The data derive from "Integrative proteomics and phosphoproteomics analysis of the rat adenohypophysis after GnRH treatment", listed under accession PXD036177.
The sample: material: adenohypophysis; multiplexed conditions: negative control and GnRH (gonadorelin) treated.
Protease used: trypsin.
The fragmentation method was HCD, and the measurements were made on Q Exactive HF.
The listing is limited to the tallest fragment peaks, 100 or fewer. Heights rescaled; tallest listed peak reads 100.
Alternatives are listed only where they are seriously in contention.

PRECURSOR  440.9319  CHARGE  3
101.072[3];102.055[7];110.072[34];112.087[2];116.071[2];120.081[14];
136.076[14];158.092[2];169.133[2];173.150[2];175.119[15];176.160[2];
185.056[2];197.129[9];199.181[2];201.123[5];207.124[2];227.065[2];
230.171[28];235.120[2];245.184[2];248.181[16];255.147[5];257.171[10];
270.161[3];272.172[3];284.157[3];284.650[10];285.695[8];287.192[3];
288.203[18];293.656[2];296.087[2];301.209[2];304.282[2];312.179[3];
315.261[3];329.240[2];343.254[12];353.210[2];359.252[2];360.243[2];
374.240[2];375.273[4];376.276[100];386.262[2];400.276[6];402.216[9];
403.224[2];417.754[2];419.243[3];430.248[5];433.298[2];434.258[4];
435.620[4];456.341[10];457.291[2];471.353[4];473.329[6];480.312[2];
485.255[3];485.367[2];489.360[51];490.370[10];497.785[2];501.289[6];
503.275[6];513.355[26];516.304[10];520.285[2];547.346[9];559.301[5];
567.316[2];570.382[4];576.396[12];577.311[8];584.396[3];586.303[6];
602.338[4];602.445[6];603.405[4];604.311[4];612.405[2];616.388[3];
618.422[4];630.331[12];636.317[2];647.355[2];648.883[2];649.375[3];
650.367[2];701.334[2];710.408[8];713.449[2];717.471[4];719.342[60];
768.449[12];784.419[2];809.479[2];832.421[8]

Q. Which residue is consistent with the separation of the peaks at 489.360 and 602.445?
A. The spacing comes out at 113.085. That corresponds to leucine or isoleucine (L/I), residue mass 113.084.

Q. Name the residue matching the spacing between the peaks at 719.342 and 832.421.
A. Gap 113.079: leucine or isoleucine (L/I), residue mass 113.084.

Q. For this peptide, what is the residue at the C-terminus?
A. Lysine, symbol K.

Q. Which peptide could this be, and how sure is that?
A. (tmt)-GDTTDLLK(tmt), 99%

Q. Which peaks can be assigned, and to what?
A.
230.17  tag ion
245.18  y2++
287.19  b1
359.25  y1-NH3
376.28  y1
402.22  b2
471.35  y2-H2O
485.26  b3-H2O
489.36  y2
586.30  b4-H2O
602.45  y3
604.31  b4
701.33  b5-H2O
717.47  y4
719.34  b5
832.42  b6

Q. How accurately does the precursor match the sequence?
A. The calculated m/z equals 440.9307; accordingly, the error equals +2.8 ppm.